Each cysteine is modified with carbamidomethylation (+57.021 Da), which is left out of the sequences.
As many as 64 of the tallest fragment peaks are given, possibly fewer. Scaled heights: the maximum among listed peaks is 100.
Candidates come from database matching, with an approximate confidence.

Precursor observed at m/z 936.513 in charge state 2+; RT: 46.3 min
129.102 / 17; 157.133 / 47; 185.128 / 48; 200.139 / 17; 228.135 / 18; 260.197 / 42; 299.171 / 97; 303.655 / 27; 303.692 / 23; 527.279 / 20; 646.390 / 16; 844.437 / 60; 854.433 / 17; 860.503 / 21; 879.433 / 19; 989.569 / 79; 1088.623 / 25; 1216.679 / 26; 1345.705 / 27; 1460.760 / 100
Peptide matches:
1) AINIDEQVETLRTELK [almost certain]
Calculated monoisotopic mass: 1871.0000 Da
Bonds covered: 10 of 15
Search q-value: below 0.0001
Measured neutral mass: 1871.011 Da
Residues the ladder does not order: A1-I2, T10-L11, R12-E14, L15-K16
Peak labels:
129.102 / 17 [y1-H2O]; 157.133 / 47 [a2]; 185.128 / 48 [b2]; 200.139 / 17 [internal-IN-CO]; 228.135 / 18 [internal-IN]; 260.197 / 42 [y2]; 299.171 / 97 [b3]; 303.655 / 27 [unknown]; 303.692 / 23 [unknown]; 527.279 / 20 [b5]; 646.390 / 16 [y5]; 844.437 / 60 [y14²⁺]; 854.433 / 17 [b15-H2O²⁺]; 860.503 / 21 [y7]; 879.433 / 19 [unknown]; 989.569 / 79 [y8]; 1088.623 / 25 [y9]; 1216.679 / 26 [y10]; 1345.705 / 27 [unknown]; 1460.760 / 100 [y12]

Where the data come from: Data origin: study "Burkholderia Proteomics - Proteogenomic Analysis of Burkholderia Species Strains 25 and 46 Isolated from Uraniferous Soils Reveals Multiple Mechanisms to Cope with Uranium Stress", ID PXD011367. The sample was prepared from Burkholderia sp. H5.7(2011). Conditions of this sample: strain: SRS-46; genome: SAMN08567954; material: cells; treatment: untreated (no uranium); dose: 0 µM uranium; time: 1 day; medium: 4 M medium with 0.04% yeast extract. Digestion enzyme: trypsin. The mass spectrometer was Q Exactive.